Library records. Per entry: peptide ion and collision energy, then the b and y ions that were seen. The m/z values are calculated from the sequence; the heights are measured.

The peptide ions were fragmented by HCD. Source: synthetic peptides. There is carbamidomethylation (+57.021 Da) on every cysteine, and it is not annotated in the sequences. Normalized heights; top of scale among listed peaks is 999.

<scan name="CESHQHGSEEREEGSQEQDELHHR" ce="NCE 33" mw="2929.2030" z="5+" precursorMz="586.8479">
<mz>175.119 225.122 281.664 290.081 312.178 346.185 403.699 449.237 514.171 562.321 626.949 639.795 642.230 691.363 717.981 763.667 806.390 870.337 934.367 1063.492 1076.468</mz>
<y>687 409 347 230 821 146 114 999 133 240 276 241 220 316 481 245 557 174 144 135 149</y>
<label>"y1" "y3²⁺" "y4²⁺" "b2" "y2" "y5²⁺" "y6²⁺" "y3" "b4" "y4" "y15³⁺" "y10²⁺" "b5" "y5" "y18³⁺" "y19³⁺" "y6" "b15²⁺" "b16²⁺" "y8" "y18²⁺"</label>
</scan>

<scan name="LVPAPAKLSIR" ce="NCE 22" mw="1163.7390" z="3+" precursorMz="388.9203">
<mz>175.119 213.160 244.663 288.203 308.711 344.229 375.235 392.756 428.274 476.801 488.319 526.335 616.414 687.451 784.504 855.541</mz>
<y>5 143 7 3 6 3 19 529 78 999 27 13 21 14 125 8</y>
<label>"y1" "b2" "y4²⁺" "y2" "y5²⁺" "y6²⁺" "y3" "y7²⁺" "y8²⁺" "y9²⁺" "y4" "y10²⁺" "y5" "y6" "y7" "y8"</label>
</scan>

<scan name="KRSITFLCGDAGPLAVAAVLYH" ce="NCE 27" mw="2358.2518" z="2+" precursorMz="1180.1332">
<mz>156.077 319.140 432.224 485.319 531.293 602.330 673.367 772.435 794.419 843.472 843.953 846.520 879.472 914.991 964.525 1006.550 1021.067 1102.598 1116.086 1178.599 1249.636 1306.657</mz>
<y>299 315 294 21 118 103 110 42 49 47 105 44 137 351 560 29 818 999 63 248 29 31</y>
<label>"y1" "y2" "y3" "b4" "y4" "y5" "y6" "y7" "b15²⁺" "y8" "b16²⁺" "b7" "b17²⁺" "b18²⁺" "b19²⁺" "b8" "b20²⁺" "b21²⁺" "y21²⁺" "b10" "b11" "b12"</label>
</scan>

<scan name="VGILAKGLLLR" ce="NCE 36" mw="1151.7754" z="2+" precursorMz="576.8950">
<mz>157.097 175.119 270.181 288.203 350.247 383.265 385.766 401.287 433.297 442.308 454.302 498.850 514.371 527.361 571.393 639.419 699.488 752.503 770.525 865.587 883.609 996.693 1053.714</mz>
<y>66 195 371 28 140 41 103 60 7 246 11 73 53 156 751 21 634 21 999 9 574 43 74</y>
<label>"b2" "y1" "b3" "y2" "y6²⁺" "b4" "y7²⁺" "y3" "b9²⁺" "y8²⁺" "b5" "y9²⁺" "y4" "y10²⁺" "y5" "b7" "y6" "b8" "y7" "b9" "y8" "y9" "y10"</label>
</scan>